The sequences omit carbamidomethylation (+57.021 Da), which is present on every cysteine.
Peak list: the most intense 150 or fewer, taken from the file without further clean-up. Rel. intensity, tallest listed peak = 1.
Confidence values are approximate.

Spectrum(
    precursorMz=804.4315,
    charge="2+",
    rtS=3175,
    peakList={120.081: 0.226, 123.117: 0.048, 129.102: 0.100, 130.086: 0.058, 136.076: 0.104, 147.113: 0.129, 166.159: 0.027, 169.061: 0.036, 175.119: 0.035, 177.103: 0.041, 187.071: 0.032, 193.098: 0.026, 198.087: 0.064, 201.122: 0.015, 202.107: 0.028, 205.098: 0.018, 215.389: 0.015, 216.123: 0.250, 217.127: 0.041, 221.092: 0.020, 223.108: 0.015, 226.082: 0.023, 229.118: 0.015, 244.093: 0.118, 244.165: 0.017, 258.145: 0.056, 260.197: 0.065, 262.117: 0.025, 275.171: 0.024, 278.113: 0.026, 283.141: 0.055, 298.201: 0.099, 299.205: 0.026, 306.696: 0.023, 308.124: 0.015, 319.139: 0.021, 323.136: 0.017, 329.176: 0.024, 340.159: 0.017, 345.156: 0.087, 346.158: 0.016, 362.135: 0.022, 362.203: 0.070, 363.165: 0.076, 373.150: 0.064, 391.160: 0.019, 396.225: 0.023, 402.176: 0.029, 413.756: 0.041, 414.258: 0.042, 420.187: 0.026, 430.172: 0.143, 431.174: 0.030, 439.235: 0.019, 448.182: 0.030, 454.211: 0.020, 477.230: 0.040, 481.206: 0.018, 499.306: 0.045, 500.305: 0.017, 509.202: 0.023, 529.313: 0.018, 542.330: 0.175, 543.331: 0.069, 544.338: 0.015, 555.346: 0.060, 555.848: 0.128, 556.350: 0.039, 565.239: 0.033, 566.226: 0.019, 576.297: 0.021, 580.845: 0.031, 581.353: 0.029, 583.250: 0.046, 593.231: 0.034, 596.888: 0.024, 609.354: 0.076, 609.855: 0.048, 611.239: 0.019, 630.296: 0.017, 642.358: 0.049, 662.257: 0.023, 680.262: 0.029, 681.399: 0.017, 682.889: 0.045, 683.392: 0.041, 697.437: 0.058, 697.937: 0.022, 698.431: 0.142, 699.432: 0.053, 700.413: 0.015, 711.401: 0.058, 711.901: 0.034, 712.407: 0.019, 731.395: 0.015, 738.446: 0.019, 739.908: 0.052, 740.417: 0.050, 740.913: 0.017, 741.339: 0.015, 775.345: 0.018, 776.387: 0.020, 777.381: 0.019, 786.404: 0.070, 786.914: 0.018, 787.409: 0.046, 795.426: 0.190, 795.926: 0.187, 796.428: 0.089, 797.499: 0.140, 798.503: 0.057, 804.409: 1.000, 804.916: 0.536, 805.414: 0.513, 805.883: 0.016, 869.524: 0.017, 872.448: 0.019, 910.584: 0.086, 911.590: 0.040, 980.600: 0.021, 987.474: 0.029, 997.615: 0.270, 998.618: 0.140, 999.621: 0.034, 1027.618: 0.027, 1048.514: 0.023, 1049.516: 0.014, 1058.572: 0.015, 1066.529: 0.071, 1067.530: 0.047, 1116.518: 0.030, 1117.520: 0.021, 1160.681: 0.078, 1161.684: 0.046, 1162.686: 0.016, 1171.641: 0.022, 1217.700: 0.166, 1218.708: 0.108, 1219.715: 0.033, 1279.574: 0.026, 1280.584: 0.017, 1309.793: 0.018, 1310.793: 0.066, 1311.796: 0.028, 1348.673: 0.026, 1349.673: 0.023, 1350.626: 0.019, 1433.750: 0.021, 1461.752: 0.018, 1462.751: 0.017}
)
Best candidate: EGGFGYSIVRPGQIK - 99%
Precursor error: +1.1 ppm; Protein's organism: Ectocarpus siliculosus; Residues whose order the peaks leave open: P11-Q13
Matched peaks:
997.62,y9
120.08,immonium F
795.43,precursor-18^2
795.93,precursor-18^2 M+1
542.33,y5
1217.70,y11
430.17,b5-18
698.43,y6
998.62,y9 M+1
797.50,y7
147.11,y1
244.09,b3
1218.71,y11 M+1
136.08,immonium Y
129.10,y1-18
796.43,precursor-18^2 M+2
910.58,y8
1160.68,y10
363.17,a4
609.35,y11^2
1066.53,b10
543.33,y5 M+1
260.20,y2
373.15,b4-18
130.09,y1-17
711.40,y13^2
798.50,y7 M+1
283.14,PGQ internal
699.43,y6 M+1
739.91,y14^2
609.86,y11^2 M+1
1067.53,b10 M+1
1161.68,y10 M+1
682.89,y12^2
683.39,y12^2 M+1
177.10,GF-28 internal
911.59,y8 M+1
169.06,b2-18
999.62,y9 M+2
593.23,b6-18
711.90,y13^2 M+1
1219.72,y11 M+2
187.07,b2
580.85,y10^2
448.18,b5
431.17,b5-18 M+1
680.26,b7-18
420.19,a5
1348.67,b13
193.10,GY-28 internal
262.12,GGF internal
396.23,PGQI internal
1048.51,b10-18
1349.67,b13 M+1
226.08,b3-18
1433.75,a14
319.14,GGFG internal
221.09,GY internal
391.16,b4
712.41,y13^2 M+2
205.10,GF internal
1461.75,b14
1462.75,b14 M+1
681.40,y6-17
1162.69,y10 M+2
544.34,y5 M+2
731.40,y14-17^2
308.12,GYS internal
201.12,SI internal
1049.52,b10-18 M+1

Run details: Species of origin: Ectocarpus siliculosus. Sample conditions: strain: Ec32; material: histones from isolated nuclei; extract: acid-extracted histones, SDS-PAGE gel band, protease digest. Peptides were generated by digestion with trypsin. Instrument = Q Exactive HF-X; fragmentation = HCD.